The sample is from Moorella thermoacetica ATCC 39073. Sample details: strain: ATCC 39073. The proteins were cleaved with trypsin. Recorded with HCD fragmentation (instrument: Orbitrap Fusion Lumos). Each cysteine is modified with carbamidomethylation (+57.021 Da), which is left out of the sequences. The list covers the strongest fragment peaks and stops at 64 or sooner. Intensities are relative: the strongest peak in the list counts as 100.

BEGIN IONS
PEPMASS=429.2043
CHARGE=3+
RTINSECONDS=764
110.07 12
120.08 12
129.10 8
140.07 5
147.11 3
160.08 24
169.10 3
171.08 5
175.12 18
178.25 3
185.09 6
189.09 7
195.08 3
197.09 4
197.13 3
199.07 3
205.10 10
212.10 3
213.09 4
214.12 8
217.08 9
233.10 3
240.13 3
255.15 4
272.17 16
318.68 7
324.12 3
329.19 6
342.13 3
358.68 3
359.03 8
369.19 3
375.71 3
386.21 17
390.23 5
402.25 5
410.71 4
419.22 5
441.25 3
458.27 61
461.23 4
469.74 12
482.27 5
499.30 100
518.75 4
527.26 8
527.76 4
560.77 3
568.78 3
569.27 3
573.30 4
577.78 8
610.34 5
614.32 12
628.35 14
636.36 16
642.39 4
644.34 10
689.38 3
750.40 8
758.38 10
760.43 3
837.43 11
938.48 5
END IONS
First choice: MTDTSNHPNIR [secure, 99%]
PTMs: none | Chemical formula: C51H84N18O19S | Monoisotopic mass: 1284.5881 Da | Mass error: +2.3 ppm | Share of listed intensity explained: 49% | Cleavages seen: 9 of 10 | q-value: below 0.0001 | Measured neutral mass: 1284.591 Da
Assignments:
m/z 175.12: y1
m/z 402.25: y3
m/z 499.30: y4
m/z 636.36: y5
m/z 318.68: y5 2+
m/z 750.40: y6
m/z 375.71: y6 2+
m/z 837.43: y7
m/z 419.22: y7 2+
m/z 938.48: y8
m/z 469.74: y8 2+
m/z 527.26: y9 2+
m/z 577.78: y10 2+
m/z 233.10: b2
m/z 482.27: y4-NH3
m/z 410.71: y7-NH3 2+
m/z 461.23: y8-NH3 2+
m/z 518.75: y9-NH3 2+
m/z 568.78: y10-H2O 2+
m/z 569.27: y10-NH3 2+
m/z 205.10: a2
m/z 171.08: TS-H2O internal
m/z 189.09: TS internal
m/z 199.07: TD-H2O internal
m/z 212.10: PN internal
m/z 217.08: TD internal
m/z 110.07: imm H